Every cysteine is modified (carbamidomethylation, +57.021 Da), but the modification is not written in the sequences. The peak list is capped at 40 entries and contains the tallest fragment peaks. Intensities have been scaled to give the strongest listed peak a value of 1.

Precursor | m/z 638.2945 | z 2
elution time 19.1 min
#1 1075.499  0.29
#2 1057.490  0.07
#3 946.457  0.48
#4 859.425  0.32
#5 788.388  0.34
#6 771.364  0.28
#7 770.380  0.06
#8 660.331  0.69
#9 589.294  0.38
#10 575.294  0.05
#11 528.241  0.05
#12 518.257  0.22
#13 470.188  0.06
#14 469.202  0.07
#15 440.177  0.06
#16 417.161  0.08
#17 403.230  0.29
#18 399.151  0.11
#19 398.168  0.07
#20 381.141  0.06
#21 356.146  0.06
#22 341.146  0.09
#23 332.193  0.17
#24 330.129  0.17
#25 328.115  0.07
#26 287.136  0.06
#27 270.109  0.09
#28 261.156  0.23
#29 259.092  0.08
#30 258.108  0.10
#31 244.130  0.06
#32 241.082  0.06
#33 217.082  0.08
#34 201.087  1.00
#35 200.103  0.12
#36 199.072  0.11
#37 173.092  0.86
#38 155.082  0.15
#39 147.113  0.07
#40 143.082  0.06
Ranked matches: {"AEESAQAADAANK": "very strong"}
Theoretical neutral mass: 1274.5739 Da
Error: +0.4 ppm
Share of listed intensity explained: 89%
Cleavages seen: 11 of 12
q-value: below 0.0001
Order not fixed by the main ion series: A1-E2
Ion assignments: 143.082 = int AA | 147.113 = y1 | 173.092 = a2 | 199.072 = int ES-H2O | 200.103 = int AQ | 201.087 = b2 | 217.082 = int ES | 241.082 = int EE-H2O | 244.130 = y2-NH3 | 258.108 = int AAD | 259.092 = int EE | 261.156 = y2 | 287.136 = int SAQ | 330.129 = b3 | 332.193 = y3 | 399.151 = b4-H2O | 403.230 = y4 | 417.161 = b4 | 470.188 = b5-H2O | 518.257 = y5 | 589.294 = y6 | 660.331 = y7 | 770.380 = y8-H2O | 771.364 = y8-NH3 | 788.388 = y8 | 859.425 = y9 | 946.457 = y10 | 1057.490 = y11-H2O | 1075.499 = y11

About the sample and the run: Sample from Entamoeba histolytica HM-1:IMSS. Sample conditions: strain: HM-1:IMSS; material: trophozoites; genotype: empty vector (pEhEx-HA mock); treatment: DSP crosslinking; medium: BIS medium; extract: anti-HA co-immunoprecipitation eluate. Digestion enzyme: trypsin. Instrument for these spectra: Orbitrap Fusion Lumos.